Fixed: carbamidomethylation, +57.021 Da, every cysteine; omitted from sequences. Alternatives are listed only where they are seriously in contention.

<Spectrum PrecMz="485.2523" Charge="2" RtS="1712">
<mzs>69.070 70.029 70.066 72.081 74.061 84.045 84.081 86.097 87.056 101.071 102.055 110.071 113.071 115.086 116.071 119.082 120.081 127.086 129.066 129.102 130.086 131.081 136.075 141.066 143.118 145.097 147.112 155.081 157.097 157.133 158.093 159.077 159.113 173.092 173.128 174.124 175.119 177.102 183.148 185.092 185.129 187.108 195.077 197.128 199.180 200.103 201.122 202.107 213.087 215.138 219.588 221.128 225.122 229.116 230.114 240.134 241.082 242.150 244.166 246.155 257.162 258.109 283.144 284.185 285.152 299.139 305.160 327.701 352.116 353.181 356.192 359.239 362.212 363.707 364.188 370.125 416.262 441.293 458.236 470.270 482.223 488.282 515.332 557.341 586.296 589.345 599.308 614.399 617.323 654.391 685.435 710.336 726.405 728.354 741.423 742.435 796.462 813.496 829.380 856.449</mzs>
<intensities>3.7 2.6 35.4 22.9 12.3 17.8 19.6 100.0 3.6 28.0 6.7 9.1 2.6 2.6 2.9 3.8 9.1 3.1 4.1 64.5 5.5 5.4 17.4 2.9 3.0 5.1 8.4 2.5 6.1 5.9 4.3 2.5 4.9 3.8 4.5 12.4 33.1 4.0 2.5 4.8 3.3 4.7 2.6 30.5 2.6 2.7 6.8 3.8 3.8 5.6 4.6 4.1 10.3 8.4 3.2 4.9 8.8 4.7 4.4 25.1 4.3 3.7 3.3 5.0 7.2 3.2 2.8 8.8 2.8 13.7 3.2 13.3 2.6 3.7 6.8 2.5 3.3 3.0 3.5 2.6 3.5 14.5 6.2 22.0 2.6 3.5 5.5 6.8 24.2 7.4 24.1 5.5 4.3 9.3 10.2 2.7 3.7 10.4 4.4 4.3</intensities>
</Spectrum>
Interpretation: [-17.0265]-QQLEELAR (prob. 0.85) or [-17.0265]-QLQEELAR (prob. 0.15)
The peaks leave doubt about the order of one residue pair.
Modifications: cyclisation to pyroglutamate on the N-terminus
Molecular formula: C41H68N12O15
Monoisotopic mass: 968.4927 Da
Mass error: -2.7 ppm
Share of listed intensity explained: 32%
Taxon: Homo sapiens
Measured neutral mass: 968.490 Da
Peak assignments, assuming the first: 175.119 = y1, 246.155 = y2, 359.239 = y3, 488.282 = y4, 617.323 = y5, 353.181 = b3, 482.223 = b4, 158.093 = y1-NH3, 470.270 = y4-H2O, 599.308 = y5-H2O, 84.045 = a1, 86.097 = imm L/I, 101.071 = imm Q, 102.055 = imm E

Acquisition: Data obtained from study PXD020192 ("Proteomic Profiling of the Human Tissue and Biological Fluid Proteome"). Source species: Homo sapiens. The sample: material: medulla oblongata; clinical group: normal. The peptides come from proteins digested with trypsin. Acquisition: HCD on Q Exactive HF.